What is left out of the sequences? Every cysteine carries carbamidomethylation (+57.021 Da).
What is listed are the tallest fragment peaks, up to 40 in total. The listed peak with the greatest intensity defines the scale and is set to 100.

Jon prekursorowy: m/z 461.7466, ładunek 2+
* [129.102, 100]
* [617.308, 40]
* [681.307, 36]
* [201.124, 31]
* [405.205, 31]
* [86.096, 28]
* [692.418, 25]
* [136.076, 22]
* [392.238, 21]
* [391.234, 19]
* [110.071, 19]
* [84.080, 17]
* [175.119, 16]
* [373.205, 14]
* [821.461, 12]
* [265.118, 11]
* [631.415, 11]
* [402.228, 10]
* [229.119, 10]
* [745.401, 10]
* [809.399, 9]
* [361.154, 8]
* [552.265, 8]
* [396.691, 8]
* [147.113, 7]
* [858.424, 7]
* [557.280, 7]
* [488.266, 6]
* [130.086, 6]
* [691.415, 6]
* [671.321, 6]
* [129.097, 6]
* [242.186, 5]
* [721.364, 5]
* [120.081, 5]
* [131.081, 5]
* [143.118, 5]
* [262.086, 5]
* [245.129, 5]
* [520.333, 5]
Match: IKEM(+15.99)VMR
Confidence: tentative, 50%
Not ruled out: IKEMVM(+15.99)R (tentative, 50%)
Too few site-determining ions to place the modification firmly.
Neutral mass: 921.479 Da
Fragment annotation (first sequence): 84.080 imm(K-NH3), 86.096 imm(L/I), 175.119 y1, 242.186 b2, 373.205 y6-CH4SO++, 396.691 y6-NH3++, 405.205 y6++, 488.266 y4-CH4SO, 552.265 y4, 617.308 y5-CH4SO, 681.307 y5, 745.401 y6-CH4SO, 809.399 y6

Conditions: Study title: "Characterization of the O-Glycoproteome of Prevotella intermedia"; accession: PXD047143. organism=Prevotella intermedia ATCC 25611 = DSM 20706. Experimental condition: strain: ATCC 25611. Protease used: trypsin. Instrument of acquisition: Orbitrap Fusion Lumos.